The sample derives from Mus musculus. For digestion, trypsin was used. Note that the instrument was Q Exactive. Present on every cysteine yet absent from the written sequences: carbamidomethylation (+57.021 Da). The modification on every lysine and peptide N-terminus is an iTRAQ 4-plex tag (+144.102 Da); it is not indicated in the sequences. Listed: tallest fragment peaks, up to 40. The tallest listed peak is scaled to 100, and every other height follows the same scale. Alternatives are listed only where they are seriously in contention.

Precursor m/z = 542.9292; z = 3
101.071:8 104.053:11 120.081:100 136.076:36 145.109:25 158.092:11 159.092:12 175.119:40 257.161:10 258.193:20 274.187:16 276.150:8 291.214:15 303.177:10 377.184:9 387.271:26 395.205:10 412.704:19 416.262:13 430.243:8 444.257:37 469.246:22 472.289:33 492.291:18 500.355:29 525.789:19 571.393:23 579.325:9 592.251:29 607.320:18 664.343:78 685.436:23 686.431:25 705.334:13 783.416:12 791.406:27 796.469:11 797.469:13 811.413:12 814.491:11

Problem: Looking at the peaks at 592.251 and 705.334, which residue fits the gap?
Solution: The distance between the peaks is 113.083, which fits the residue mass of leucine or isoleucine (L/I), 113.084.

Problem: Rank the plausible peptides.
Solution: YSPIADMLCEAGR (almost certain)

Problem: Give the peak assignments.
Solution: 175.119 -> y1, 136.076 -> Imm-Y, 592.251 -> y5, 791.406 -> b6, 145.109 -> whole tag, 705.334 -> y6, 104.053 -> Imm-M, 158.092 -> y1-NH3, 303.177 -> y3, 395.205 -> b2

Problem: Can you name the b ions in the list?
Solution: b2 and b6.

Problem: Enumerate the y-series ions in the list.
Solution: y1, y3, y5 and y6.

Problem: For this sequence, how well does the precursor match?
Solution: Referenced to the computed m/z of 542.9294, the error is -0.4 ppm.